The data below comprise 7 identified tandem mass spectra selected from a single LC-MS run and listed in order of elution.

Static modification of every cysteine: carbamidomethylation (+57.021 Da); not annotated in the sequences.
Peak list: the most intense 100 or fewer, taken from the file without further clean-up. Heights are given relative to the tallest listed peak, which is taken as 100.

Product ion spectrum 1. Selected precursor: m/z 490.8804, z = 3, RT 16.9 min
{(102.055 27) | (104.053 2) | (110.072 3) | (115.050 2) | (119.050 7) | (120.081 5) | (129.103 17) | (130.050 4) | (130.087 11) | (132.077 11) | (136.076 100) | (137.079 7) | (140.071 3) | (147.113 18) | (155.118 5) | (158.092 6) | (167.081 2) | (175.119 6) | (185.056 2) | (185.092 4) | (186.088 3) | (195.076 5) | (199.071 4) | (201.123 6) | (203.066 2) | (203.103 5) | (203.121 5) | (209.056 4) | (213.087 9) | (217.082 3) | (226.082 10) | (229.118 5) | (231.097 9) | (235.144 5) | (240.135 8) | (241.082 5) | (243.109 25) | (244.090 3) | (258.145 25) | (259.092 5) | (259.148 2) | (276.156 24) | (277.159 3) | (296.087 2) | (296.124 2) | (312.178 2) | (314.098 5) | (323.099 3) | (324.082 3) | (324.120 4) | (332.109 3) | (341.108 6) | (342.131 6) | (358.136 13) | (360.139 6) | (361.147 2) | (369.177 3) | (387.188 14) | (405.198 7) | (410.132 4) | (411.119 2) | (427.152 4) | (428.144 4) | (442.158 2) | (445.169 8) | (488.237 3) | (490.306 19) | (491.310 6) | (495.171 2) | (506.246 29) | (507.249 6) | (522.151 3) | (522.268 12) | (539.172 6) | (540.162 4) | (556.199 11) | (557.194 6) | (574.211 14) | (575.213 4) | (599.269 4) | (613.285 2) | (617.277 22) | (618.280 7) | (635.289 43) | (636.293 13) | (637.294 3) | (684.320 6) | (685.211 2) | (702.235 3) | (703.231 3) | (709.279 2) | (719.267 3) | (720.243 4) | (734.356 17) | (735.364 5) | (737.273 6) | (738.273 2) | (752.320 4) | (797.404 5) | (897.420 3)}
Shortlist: {"NQDSEYVETEEK": "99%"}
Modifications: none
Precursor mass error: +2.4 ppm
Precursor neutral mass: 1469.619 Da
Ions assigned:
- 102.055: imm. E
- 129.103: y1-H2O
- 130.087: y1-NH3
- 136.076: imm. Y
- 137.079: imm. Y M+1
- 147.113: y1
- 185.056: DS-H2O internal
- 199.071: SE-H2O internal
- 201.123: VE-CO internal
- 203.066: DS internal
- 203.103: y3^2
- 213.087: ET-H2O internal
- 217.082: SE internal
- 226.082: b2-NH3
- 229.118: VE internal
- 231.097: ET internal
- 241.082: EE-H2O internal
- 243.109: b2
- 258.145: y2-H2O
- 259.092: EE internal
- 259.148: y2-H2O M+1
- 276.156: y2
- 277.159: y2 M+1
- 314.098: DSE-H2O internal
- 332.109: DSE internal
- 341.108: b3-NH3
- 342.131: ETE-H2O internal
- 358.136: b3
- 360.139: ETE internal
- 387.188: y3-H2O
- 405.198: y3
- 428.144: b4-NH3
- 445.169: b4
- 488.237: y4-H2O
- 495.171: DSEY internal
- 506.246: y4
- 507.249: y4 M+1
- 556.199: b5-H2O
- 574.211: b5
- 575.213: b5 M+1
- 617.277: y5-H2O
- 618.280: y5-H2O M+1
- 635.289: y5
- 636.293: y5 M+1
- 637.294: y5 M+2
- 709.279: a6
- 719.267: b6-H2O
- 720.243: b6-NH3
- 734.356: y6
- 735.364: y6 M+1
- 737.273: b6
- 738.273: b6 M+1
- 897.420: y7

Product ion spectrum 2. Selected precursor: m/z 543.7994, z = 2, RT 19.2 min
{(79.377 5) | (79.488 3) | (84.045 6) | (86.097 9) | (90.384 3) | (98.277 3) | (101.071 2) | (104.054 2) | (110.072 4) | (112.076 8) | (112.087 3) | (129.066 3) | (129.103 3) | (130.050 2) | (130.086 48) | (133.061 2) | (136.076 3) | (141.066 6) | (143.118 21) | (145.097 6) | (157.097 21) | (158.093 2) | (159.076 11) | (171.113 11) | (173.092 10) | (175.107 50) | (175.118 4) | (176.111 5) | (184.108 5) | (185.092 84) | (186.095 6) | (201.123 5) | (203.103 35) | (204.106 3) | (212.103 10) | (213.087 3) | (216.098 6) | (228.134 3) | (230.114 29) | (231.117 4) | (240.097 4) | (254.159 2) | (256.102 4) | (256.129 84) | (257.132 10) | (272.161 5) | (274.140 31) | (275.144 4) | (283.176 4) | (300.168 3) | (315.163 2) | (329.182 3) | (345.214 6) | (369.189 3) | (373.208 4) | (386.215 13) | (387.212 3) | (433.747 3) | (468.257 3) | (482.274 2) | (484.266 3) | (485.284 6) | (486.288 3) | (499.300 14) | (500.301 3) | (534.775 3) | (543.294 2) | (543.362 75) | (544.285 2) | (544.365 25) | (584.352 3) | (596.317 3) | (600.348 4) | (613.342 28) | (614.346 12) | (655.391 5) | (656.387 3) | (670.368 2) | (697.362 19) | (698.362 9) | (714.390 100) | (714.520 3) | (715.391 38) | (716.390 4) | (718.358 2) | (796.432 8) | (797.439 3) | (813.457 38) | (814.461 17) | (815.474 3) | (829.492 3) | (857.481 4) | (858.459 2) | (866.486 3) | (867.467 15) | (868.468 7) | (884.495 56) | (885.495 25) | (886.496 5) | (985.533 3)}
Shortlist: {"QTIRNTPEK": "90%", "QTRINTPEK": "5%"}
These differ by one swap of neighbours.
Modifications: none
Precursor mass error: +1.2 ppm
Precursor neutral mass: 1085.584 Da
Ions assigned for the leading candidate:
- 84.045: imm. E-H2O
- 86.097: imm. L/I
- 101.071: a1
- 112.087: imm. R-NH3
- 129.103: y1-H2O
- 130.086: y1-NH3
- 212.103: b2-H2O
- 213.087: b2-NH3
- 230.114: b2
- 231.117: b2 M+1
- 373.208: y3
- 482.274: b4-NH3
- 485.284: TIRN internal
- 486.288: TIRN internal M+1
- 499.300: b4
- 500.301: b4 M+1
- 596.317: b5-NH3
- 613.342: b5
- 614.346: b5 M+1
- 697.362: b6-NH3
- 698.362: b6-NH3 M+1
- 714.390: b6
- 715.391: b6 M+1
- 716.390: b6 M+2
- 857.481: y7

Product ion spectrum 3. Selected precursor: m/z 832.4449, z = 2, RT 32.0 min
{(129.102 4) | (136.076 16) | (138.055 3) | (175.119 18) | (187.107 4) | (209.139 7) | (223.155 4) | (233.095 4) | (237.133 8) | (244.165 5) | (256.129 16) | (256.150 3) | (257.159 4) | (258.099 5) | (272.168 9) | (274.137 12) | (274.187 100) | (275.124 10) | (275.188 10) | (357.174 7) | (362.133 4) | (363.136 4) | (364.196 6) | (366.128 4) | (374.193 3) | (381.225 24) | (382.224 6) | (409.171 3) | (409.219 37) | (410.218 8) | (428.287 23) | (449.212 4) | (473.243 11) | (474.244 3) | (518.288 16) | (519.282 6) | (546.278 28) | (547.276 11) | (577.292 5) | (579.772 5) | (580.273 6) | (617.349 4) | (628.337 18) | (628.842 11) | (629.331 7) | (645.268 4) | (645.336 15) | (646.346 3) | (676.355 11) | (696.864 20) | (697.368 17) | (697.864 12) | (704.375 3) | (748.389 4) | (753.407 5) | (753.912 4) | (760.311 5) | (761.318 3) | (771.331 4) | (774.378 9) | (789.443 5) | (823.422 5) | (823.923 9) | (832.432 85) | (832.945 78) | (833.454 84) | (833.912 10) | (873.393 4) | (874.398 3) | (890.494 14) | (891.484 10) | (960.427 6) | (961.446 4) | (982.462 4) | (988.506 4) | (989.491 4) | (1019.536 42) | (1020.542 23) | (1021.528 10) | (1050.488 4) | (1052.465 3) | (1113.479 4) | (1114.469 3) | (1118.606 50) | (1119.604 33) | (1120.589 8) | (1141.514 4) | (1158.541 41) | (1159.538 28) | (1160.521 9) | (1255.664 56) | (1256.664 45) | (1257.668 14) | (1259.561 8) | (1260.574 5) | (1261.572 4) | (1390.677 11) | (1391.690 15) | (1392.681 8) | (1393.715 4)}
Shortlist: {"SALHHVETIVSTDVR": "99%"}
Modifications: none
Precursor mass error: +3.8 ppm
Precursor neutral mass: 1662.875 Da
Ions assigned:
- 175.119: y1
- 187.107: VS internal
- 209.139: HV-CO internal
- 237.133: HV internal
- 244.165: a3
- 257.159: y2-NH3
- 274.187: y2
- 275.124: HH internal
- 275.188: y2 M+1
- 374.193: HHV internal
- 381.225: a4
- 409.219: b4
- 410.218: b4 M+1
- 473.243: y4-NH3
- 474.244: y4-NH3 M+1
- 546.278: b5
- 577.292: y5
- 617.349: a6
- 628.337: y11^2
- 628.842: y11^2 M+1
- 629.331: b12-H2O^2
- 645.336: b6
- 646.346: b6 M+1
- 676.355: y6
- 696.864: y12^2
- 697.368: y12^2 M+1
- 697.864: y12^2 M+2
- 753.407: y13^2
- 753.912: y13^2 M+1
- 774.378: b7
- 789.443: y7
- 823.422: parent-H2O^2
- 823.923: parent-NH3^2
- 890.494: y8
- 988.506: b9
- 1019.536: y9
- 1020.542: y9 M+1
- 1118.606: y10
- 1119.604: y10 M+1
- 1255.664: y11
- 1256.664: y11 M+1
- 1257.668: y11 M+2
- 1390.677: b13
- 1391.690: b13 M+1

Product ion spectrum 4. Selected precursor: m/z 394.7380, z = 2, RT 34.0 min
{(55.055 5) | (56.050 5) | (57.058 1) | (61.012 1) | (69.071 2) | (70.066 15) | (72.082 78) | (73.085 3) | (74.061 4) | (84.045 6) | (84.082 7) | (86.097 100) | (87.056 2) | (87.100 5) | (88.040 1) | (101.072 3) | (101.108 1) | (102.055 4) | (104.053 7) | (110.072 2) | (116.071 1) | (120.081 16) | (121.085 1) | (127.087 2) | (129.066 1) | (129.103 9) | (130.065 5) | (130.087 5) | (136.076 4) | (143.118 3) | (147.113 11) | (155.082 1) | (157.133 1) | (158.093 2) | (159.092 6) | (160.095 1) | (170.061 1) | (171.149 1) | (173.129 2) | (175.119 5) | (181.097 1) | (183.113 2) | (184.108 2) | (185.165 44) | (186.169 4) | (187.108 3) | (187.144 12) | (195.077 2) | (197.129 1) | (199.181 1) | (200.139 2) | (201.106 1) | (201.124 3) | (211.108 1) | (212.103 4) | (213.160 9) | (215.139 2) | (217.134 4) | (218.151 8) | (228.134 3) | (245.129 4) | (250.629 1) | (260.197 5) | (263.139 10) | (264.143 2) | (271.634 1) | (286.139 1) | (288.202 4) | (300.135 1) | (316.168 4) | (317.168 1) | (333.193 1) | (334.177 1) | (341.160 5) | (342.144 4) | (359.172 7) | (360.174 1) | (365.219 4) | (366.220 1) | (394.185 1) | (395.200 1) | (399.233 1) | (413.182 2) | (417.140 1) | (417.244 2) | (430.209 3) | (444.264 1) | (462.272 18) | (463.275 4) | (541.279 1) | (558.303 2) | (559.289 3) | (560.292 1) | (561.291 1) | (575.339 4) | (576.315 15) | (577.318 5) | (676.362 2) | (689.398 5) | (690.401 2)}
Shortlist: {"VINPFAK": "99%"}
Modifications: none
Precursor mass error: +2.8 ppm
Precursor neutral mass: 787.461 Da
Ions assigned:
- 70.066: imm. P
- 72.082: imm. V
- 73.085: imm. V M+1
- 84.082: imm. K-NH3
- 86.097: imm. L/I
- 87.056: imm. N
- 87.100: imm. L/I M+1
- 101.108: imm. K
- 120.081: imm. F
- 121.085: imm. F M+1
- 129.103: y1-H2O
- 130.087: y1-NH3
- 147.113: y1
- 184.108: NP-CO internal
- 185.165: a2
- 186.169: a2 M+1
- 200.139: y2-H2O
- 201.124: y2-NH3
- 212.103: NP internal
- 213.160: b2
- 217.134: PF-CO internal
- 218.151: y2
- 228.134: IN internal
- 245.129: PF internal
- 316.168: PFA internal
- 317.168: PFA internal M+1
- 359.172: NPF internal
- 360.174: NPF internal M+1
- 365.219: y3
- 366.220: y3 M+1
- 430.209: NPFA internal
- 444.264: y4-H2O
- 462.272: y4
- 463.275: y4 M+1
- 559.289: y5-NH3
- 560.292: y5-NH3 M+1
- 576.315: y5
- 577.318: y5 M+1
- 689.398: y6
- 690.401: y6 M+1

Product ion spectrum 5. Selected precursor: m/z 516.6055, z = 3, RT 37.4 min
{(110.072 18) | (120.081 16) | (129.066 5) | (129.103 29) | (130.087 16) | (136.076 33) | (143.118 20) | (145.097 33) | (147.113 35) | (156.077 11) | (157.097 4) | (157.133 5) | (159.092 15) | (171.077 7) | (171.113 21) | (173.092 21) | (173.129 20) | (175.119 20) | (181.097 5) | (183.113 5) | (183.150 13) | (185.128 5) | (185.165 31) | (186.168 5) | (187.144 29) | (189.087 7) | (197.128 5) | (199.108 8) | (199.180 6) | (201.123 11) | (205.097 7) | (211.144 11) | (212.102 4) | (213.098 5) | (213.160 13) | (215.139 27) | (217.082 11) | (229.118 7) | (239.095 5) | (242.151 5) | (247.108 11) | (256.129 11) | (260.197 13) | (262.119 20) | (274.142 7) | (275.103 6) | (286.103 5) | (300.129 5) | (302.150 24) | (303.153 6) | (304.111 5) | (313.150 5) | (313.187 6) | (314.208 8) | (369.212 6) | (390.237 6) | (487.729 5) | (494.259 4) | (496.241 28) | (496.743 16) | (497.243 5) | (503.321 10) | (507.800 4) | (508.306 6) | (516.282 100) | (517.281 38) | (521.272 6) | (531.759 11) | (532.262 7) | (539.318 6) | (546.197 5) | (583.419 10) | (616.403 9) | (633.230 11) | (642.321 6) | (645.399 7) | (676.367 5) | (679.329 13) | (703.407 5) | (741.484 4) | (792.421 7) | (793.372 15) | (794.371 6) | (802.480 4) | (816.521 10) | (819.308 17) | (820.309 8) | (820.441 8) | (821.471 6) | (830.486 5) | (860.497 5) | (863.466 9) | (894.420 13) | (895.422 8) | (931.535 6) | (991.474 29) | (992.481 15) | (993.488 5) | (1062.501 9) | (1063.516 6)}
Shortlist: {"TATLVAPTNYGFHR": "99%"}
Modifications: none
Precursor mass error: +3.5 ppm
Precursor neutral mass: 1546.795 Da
Ions assigned:
- 110.072: imm. H
- 120.081: imm. F
- 136.076: imm. Y
- 145.097: a2
- 173.092: b2
- 175.119: y1
- 256.129: b3-H2O
- 274.142: b3
- 313.150: PTN internal
- 314.208: TLV internal
- 369.212: b4-H2O
- 487.729: y8-NH3^2
- 496.241: y8^2
- 496.743: y8^2 M+1
- 497.243: y8^2 M+2
- 531.759: y9^2
- 532.262: y9^2 M+1
- 539.318: b6-H2O
- 679.329: y5
- 793.372: y6
- 794.371: y6 M+1
- 894.420: y7
- 895.422: y7 M+1
- 991.474: y8
- 992.481: y8 M+1
- 993.488: y8 M+2
- 1062.501: y9

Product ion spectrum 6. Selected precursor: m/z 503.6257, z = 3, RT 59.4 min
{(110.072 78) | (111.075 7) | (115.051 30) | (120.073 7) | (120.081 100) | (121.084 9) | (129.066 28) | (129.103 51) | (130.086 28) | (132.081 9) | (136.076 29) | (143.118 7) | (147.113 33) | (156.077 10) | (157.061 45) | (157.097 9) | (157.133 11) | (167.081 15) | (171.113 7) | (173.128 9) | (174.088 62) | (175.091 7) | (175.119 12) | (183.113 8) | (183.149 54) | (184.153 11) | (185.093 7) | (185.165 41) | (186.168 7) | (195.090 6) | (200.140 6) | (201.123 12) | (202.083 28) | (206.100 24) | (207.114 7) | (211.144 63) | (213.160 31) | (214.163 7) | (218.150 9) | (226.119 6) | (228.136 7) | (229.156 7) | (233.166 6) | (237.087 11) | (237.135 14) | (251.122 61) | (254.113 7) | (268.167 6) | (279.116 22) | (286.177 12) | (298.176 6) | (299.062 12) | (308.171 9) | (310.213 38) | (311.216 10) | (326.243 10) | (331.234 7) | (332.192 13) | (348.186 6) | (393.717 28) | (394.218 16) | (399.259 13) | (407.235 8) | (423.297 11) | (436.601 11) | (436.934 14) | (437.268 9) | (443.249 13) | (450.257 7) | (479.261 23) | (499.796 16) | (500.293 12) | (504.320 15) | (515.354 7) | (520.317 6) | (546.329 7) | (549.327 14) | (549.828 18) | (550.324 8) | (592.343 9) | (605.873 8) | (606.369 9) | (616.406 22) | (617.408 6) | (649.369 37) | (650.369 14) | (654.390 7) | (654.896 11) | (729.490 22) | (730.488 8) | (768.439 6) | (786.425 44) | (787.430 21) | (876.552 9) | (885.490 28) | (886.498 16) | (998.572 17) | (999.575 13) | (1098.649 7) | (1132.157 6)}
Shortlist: {"NSPLVIVHGLFGQK": "99%"}
Modifications: none
Precursor mass error: +2.8 ppm
Precursor neutral mass: 1507.855 Da
Ions assigned:
- 110.072: imm. H
- 111.075: imm. H M+1
- 120.081: imm. F
- 121.084: imm. F M+1
- 129.103: y1-H2O
- 130.086: y1-NH3
- 147.113: y1
- 174.088: a2
- 175.091: a2 M+1
- 202.083: b2
- 298.176: SPL internal
- 308.171: HGL internal
- 310.213: PLV internal
- 311.216: PLV internal M+1
- 326.243: LVI internal
- 332.192: y3
- 393.717: y7^2
- 394.218: y7^2 M+1
- 423.297: PLVI internal
- 436.601: y12^3
- 436.934: y12^3 M+1
- 437.268: y12^3 M+2
- 443.249: y8^2
- 450.257: b9-H2O^2
- 479.261: y4
- 499.796: y9^2
- 500.293: y9^2 M+1
- 549.327: y10^2
- 549.828: y10^2 M+1
- 550.324: y10^2 M+2
- 592.343: y5
- 605.873: y11^2
- 606.369: b6-H2O
- 649.369: y6
- 650.369: y6 M+1
- 654.390: y12^2
- 654.896: y12^2 M+1
- 786.425: y7
- 787.430: y7 M+1
- 885.490: y8
- 886.498: y8 M+1
- 998.572: y9
- 999.575: y9 M+1

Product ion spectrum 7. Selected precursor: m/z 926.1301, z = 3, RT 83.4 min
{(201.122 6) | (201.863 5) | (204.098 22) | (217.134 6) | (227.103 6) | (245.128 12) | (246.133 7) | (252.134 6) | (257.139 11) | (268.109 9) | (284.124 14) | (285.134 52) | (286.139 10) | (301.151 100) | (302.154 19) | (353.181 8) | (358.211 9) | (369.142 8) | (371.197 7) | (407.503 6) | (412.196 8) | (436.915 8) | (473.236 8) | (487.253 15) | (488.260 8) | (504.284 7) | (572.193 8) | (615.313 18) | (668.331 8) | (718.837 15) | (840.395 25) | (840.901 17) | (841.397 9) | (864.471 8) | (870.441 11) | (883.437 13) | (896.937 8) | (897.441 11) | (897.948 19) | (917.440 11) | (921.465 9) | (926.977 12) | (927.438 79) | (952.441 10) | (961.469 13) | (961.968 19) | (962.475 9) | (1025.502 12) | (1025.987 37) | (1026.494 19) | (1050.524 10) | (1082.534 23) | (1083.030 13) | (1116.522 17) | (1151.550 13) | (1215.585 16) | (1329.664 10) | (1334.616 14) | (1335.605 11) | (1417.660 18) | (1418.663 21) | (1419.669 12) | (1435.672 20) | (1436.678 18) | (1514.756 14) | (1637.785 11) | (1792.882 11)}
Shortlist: {"FHPTAWSHGDVVTPFIEQLLAEPAN": "90%"}
Modifications: none
Precursor mass error: +1.0 ppm
Precursor neutral mass: 2775.368 Da
Ions assigned:
- 201.122: VT internal
- 204.098: y2
- 217.134: PF-CO internal
- 227.103: EP internal
- 245.128: PF internal
- 257.139: a2
- 284.124: y3-NH3
- 285.134: b2
- 286.139: b2 M+1
- 301.151: y3
- 302.154: y3 M+1
- 358.211: PFI internal
- 487.253: PFIE internal
- 488.260: PFIE internal M+1
- 615.313: PFIEQ internal
- 840.395: b15^2
- 840.901: b15^2 M+1
- 841.397: b15^2 M+2
- 896.937: b16^2
- 897.441: b16^2 M+1
- 897.948: b16^2 M+2
- 952.441: b17-H2O^2
- 961.469: b17^2
- 961.968: b17^2 M+1
- 962.475: b17^2 M+2
- 1025.502: b18^2
- 1334.616: b12
- 1417.660: b13-H2O
- 1418.663: b13-H2O M+1
- 1419.669: b13-H2O M+2
- 1435.672: b13
- 1436.678: b13 M+1
- 1792.882: b16

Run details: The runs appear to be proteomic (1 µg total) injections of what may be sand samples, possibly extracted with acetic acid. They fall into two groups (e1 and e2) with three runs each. Protein cleavage by trypsin. Fragmentation was carried out by HCD.